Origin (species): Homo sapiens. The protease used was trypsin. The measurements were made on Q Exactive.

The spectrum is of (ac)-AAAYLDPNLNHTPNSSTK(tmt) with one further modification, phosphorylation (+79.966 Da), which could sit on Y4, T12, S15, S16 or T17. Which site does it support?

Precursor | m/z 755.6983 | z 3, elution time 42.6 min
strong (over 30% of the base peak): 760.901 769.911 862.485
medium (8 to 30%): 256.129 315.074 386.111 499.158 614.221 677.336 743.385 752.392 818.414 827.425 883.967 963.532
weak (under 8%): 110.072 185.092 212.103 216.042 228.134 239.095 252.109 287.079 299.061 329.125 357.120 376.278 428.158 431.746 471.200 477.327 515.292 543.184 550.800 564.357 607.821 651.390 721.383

y12^2+ at 769.911, y13^2+ at 827.425 and y14^2+ at 883.967: consistent with Y4, not with T12. Looking at y12^2+ at 769.911, y13^2+ at 827.425 and y6 at 862.485, the match is with Y4, not with S15. Placement on Y4 fits y12^2+ at 769.911, y13^2+ at 827.425 and y6 at 862.485; placement on S16 does not. The modification resides on Y4; written in full, (ac)-AAAY(ph)LDPNLNHTPNSSTK(tmt).

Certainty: high, 99%
Fragment annotation:
376.278: y1
477.327: y2
564.357: y3
651.390: y4
862.485: y6
431.746: y6^2+
963.532: y7
550.800: y8^2+
607.821: y9^2+
721.383: y11^2+
769.911: y12^2+
827.425: y13^2+
883.967: y14^2+
185.092: b2
256.129: b3
499.158: b4
760.901: y12-H2O^2+
818.414: y13-H2O^2+
228.134: a3
212.103: int. PN
252.109: int. NH
287.079: int. AY(ph)-CO
315.074: int. AY(ph)
329.125: int. Y(ph)L-CO
357.120: int. Y(ph)L
386.111: int. AAY(ph)
428.158: int. AY(ph)L
543.184: int. AY(ph)LD
677.336: int. PNLNHT
110.072: imm(H)
216.042: imm(Y(ph))